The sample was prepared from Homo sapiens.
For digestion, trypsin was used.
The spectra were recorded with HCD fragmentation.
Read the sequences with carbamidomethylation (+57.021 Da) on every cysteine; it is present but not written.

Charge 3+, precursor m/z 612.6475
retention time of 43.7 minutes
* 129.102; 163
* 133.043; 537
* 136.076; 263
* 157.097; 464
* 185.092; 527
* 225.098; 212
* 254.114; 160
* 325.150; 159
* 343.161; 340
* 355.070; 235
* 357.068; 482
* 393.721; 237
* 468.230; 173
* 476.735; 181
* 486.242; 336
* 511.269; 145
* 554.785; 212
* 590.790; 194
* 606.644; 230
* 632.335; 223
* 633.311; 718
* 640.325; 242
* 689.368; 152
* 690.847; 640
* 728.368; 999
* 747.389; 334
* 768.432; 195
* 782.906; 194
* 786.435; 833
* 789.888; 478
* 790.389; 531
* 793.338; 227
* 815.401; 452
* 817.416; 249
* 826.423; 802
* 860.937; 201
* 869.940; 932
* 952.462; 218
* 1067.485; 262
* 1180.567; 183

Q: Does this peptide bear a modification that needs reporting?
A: No reportable modification.

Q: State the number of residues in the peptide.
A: Length: 18 residues.

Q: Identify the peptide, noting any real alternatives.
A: PSSAITVIDHSPANSSPR, firm, 99%

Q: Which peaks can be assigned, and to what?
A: 157.097 [a(2)]; 185.092 [b(2)]; 225.098 [HS internal]; 254.114 [b(3)-H2O]; 325.150 [b(4)-H2O]; 343.161 [b(4)]; 476.735 [y(9)²⁺]; 511.269 [b(10)²⁺]; 554.785 [b(11)²⁺]; 590.790 [y(11)²⁺]; 606.644 [parent-H2O³⁺]; 640.325 [y(12)²⁺]; 690.847 [y(13)²⁺]; 728.368 [y(7)]; 747.389 [y(14)²⁺]; 782.906 [y(15)²⁺]; 815.401 [y(8)]; 817.416 [y(16)-H2O²⁺]; 826.423 [y(16)²⁺]; 860.937 [y(17)-H2O²⁺]; 869.940 [y(17)²⁺]; 952.462 [y(9)]; 1067.485 [y(10)]; 1180.567 [y(11)]